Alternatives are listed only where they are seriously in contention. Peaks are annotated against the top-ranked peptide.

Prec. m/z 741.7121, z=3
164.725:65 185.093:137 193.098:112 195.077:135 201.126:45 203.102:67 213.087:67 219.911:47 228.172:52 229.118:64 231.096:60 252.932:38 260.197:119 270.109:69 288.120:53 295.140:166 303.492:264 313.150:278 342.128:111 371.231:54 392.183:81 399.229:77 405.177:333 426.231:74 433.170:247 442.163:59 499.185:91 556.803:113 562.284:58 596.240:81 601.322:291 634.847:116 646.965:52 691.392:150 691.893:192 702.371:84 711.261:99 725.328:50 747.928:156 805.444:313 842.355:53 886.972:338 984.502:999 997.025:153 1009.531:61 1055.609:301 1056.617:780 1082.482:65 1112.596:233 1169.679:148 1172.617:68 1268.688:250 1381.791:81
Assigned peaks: 260.197 -> y2 +LK, 601.322 -> y5 +PDE, 702.371 -> y6 +T, 984.502 -> y9 +PNA, 1112.596 -> y10 +K, 556.803 -> y10^2, 1268.688 -> y12 +GV, 634.847 -> y12^2, 1381.791 -> y13 +L, 691.392 -> y13^2, 747.928 -> y14^2 +I, 805.444 -> y15^2 +D, 886.972 -> y16^2 +Y, 997.025 -> y18^2 +GY, 231.096 -> b2 +ET, 288.120 -> b3 +G, 842.355 -> b7, 371.231 -> y3-18, 213.087 -> b2-18, 270.109 -> b3-18, 433.170 -> b4-18, 596.240 -> b5-18, 711.261 -> b6-18, 203.102 -> a2, 228.172 -> int VK, 229.118 -> int DI, 342.128 -> int PDE, 392.183 -> int YDI, 442.163 -> int YYD, 499.185 -> int GYYD, 691.893 -> y13^2 isotope
Candidate: ETGYYDILGVKPNATPDELK
ID confidence: confident, 99%
Close rivals: -
Calculated mass: 2222.1107 Da
Precursor error: +1.7 ppm
Matched intensity: 59%
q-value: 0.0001
Protein match: DnaJ-like-2, isoform A (Droj2, Q9VFV9)
Location: 4-23
Taxon: Drosophila melanogaster
Order not fixed by the main ion series: E1-T2, G9-V10, P12-A14, P16-E18, L19-K20

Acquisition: Source species: Drosophila melanogaster. Conditions of this sample: material: cultured cells; medium: Schneider's Drosophila medium; time: 48 h. Proteolysis was carried out with trypsin. Instrument used: Q Exactive HF. Fragmentation used: HCD.